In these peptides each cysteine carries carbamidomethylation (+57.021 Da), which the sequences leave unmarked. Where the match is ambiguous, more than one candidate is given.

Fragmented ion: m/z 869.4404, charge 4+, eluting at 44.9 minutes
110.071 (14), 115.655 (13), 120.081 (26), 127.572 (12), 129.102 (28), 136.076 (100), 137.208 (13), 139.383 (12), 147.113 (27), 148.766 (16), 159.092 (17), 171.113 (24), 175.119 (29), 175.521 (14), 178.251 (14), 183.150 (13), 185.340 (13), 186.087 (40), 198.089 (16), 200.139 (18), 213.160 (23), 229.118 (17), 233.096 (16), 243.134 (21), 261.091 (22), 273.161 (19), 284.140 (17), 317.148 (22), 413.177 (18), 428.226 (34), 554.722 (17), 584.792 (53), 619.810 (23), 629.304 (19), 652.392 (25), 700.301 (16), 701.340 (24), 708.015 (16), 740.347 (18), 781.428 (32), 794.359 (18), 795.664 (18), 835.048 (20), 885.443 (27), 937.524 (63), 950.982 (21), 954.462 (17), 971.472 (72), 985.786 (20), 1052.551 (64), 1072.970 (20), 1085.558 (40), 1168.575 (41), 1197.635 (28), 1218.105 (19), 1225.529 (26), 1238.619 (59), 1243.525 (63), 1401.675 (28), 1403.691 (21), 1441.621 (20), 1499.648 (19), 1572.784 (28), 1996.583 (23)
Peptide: VEEKENIEILYNTNTLGLYGEN[Deamidated]GVEGAHLVR (high, 90%)
Chemical formula: C152H240N40O53
Calculated monoisotopic mass: 3473.7314 Da
Precursor mass error: +0.3 ppm
Backbone bonds with an ion: 10 of 30
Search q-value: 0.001
From protein: Thioredoxin reductase (trxB, A0A0T7AQ09)
Measured neutral mass: 3473.732 Da
Order not shown by the fragments: V1-E2, E3-E8, Y11-L18, G20-E21, G23-V24, G26-V30
Matched peaks:
110.071 14 immonium H
115.655 13 unknown
120.081 26 unknown
127.572 12 unknown
129.102 28 unknown
136.076 100 immonium Y
137.208 13 unknown
139.383 12 unknown
147.113 27 unknown
148.766 16 unknown
159.092 17 unknown
171.113 24 unknown
175.119 29 y1
175.521 14 unknown
178.251 14 unknown
183.150 13 unknown
185.340 13 unknown
186.087 40 unknown
198.089 16 unknown
200.139 18 unknown
213.160 23 unknown
229.118 17 b2
233.096 16 unknown
243.134 21 unknown
261.091 22 unknown
273.161 19 unknown
284.140 17 unknown
317.148 22 int(TNT)
413.177 18 unknown
428.226 34 unknown
554.722 17 unknown
584.792 53 unknown
619.810 23 y12++
629.304 19 unknown
652.392 25 y6
700.301 16 unknown
701.340 24 y13++
708.015 16 unknown
740.347 18 unknown
781.428 32 y7
794.359 18 unknown
795.664 18 unknown
835.048 20 unknown
885.443 27 unknown
937.524 63 y9
950.982 21 unknown
954.462 17 unknown
971.472 72 b8
985.786 20 unknown
1052.551 64 y10
1072.970 20 unknown
1085.558 40 unknown
1168.575 41 unknown
1197.635 28 b10
1218.105 19 unknown
1225.529 26 unknown
1238.619 59 y12
1243.525 63 unknown
1401.675 28 y13
1403.691 21 unknown
1441.621 20 unknown
1499.648 19 unknown
1572.784 28 unknown
1996.583 23 unknown

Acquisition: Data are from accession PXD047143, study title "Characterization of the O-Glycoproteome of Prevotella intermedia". The sample was taken from Prevotella intermedia ATCC 25611 = DSM 20706. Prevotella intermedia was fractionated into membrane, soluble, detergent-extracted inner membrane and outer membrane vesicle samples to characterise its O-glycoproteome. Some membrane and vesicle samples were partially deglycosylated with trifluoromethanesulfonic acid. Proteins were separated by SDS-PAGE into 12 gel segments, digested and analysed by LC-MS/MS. Sample details: strain: ATCC 25611. Cleaved with trypsin. MS instrument: Orbitrap Fusion Lumos.